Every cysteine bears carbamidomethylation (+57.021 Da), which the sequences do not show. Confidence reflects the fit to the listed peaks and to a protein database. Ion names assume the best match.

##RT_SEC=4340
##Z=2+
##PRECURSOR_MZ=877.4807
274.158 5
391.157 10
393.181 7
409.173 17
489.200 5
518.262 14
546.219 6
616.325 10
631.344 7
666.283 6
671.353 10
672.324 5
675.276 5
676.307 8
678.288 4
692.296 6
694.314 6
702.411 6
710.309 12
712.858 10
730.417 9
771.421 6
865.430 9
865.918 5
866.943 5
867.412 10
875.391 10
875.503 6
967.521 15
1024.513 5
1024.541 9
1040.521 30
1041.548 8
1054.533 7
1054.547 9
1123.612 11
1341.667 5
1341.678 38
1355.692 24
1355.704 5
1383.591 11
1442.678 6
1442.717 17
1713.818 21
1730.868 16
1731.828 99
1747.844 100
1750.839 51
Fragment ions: 518.26 is b5, 631.34 is b6, 730.42 is b7, 967.52 is y9, 1024.54 is y10, 1123.61 is y11
Candidate: LDAAFIVGPAENPAIQK
Est. probability: 60%
Competing matches: LDAAFLVGPAENPAIQK [30%]
I/L variants: identical fragment masses.

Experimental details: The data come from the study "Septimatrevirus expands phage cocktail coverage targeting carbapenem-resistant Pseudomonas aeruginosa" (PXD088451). Digested with trypsin. Data were collected on timsTOF HT.